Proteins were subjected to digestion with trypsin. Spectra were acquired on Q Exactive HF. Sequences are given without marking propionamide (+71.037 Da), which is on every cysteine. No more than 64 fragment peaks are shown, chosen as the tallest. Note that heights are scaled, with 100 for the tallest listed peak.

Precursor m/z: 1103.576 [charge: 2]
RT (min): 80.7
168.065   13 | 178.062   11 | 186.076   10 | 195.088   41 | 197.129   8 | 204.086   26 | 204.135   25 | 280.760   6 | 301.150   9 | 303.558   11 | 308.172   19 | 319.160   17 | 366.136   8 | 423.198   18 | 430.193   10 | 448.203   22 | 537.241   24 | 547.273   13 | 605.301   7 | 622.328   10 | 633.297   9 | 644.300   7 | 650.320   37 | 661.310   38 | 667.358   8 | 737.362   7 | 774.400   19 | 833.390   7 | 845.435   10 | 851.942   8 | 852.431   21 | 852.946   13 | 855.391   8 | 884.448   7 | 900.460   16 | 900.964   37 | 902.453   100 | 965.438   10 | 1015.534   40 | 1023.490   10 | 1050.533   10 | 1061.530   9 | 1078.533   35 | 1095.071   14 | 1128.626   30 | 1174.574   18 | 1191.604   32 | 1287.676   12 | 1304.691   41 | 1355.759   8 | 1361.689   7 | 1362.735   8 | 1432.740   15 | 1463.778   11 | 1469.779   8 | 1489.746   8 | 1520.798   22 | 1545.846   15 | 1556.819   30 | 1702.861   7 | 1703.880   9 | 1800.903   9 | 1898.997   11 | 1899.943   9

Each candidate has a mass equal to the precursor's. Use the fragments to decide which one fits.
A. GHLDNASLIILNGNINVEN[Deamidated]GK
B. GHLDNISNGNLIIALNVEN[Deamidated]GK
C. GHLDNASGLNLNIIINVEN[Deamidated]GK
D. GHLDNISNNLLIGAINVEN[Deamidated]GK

D, which is GHLDNISNNLLIGAINVEN[Deamidated]GK.

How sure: 0.99
What each peak is:
902.453,y9
195.088,b2
1304.691,b12
1015.534,y10
661.310,y6
650.320,b6
1078.533,b10
1191.604,b11
1128.626,y11
1556.819,y15
204.135,y2
537.241,b5
448.203,y4
774.400,y7
308.172,b3
1174.574,b11-NH3
423.198,b4
319.160,y3
1432.740,b14
1545.846,b15
1095.071,p-NH3 2+
547.273,y5
1287.676,b12-NH3
1898.997,y18
845.435,y8
1050.533,a10
622.328,a6
965.438,b9
430.193,y4-H2O
301.150,y3-H2O
633.297,b6-NH3
1469.779,y14
1355.759,y13
884.448,y9-H2O
833.390,b8-H2O
644.300,y6-NH3
737.362,b7